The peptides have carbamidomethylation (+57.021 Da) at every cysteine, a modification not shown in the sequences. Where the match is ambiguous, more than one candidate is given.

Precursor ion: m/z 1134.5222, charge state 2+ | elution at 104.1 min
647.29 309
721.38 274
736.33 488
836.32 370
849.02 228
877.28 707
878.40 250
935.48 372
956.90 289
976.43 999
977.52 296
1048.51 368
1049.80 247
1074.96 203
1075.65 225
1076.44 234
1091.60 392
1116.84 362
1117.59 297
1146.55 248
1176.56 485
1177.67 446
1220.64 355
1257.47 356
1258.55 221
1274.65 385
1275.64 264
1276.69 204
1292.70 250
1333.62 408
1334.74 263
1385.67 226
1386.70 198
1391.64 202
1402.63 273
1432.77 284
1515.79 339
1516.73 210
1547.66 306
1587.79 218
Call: QFYDQALQQAVVDDEAN[Deamidated]NAK
Confidence: tentative
Alternative assignments: QFYDQALQQAVVDDEANN[Deamidated]AK (tentative)
Fragment annotation (first sequence): 647.29 = y6, 877.28 = y8, 976.43 = y9, 1075.65 = y10, 1146.55 = y11, 1274.65 = y12, 1402.63 = y13, 1515.79 = y14, 1292.70 = b11, 1391.64 = b12, 1385.67 = y13-NH3, 849.02 = y16-H2O++, 736.33 = b6-NH3, 1176.56 = b10-NH3, 878.40 = y8 isotope, 1177.67 = b10-NH3 isotope, 1386.70 = y13-NH3 isotope, 1516.73 = y14 isotope

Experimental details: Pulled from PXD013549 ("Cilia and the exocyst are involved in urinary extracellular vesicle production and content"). organism=Canis lupus familiaris. EVs from conditioned medium isolated by differential ultracentrifugation (143,000 x g); reduced, alkylated, trypsin-digested with deoxycholate, Strata-X cleanup; nano-LC C18 5–50% acetonitrile gradient on Orbitrap Elite. The sample: strain: MDCK; material: extracellular vesicles from conditioned medium; medium: MEM with 5% exosome-depleted FBS; extract: ultracentrifugation pellet, tryptic digest. Proteins were proteolysed with trypsin. The instrument used was LTQ Orbitrap Elite. Expect fragment mass errors of up to 0.5 m/z.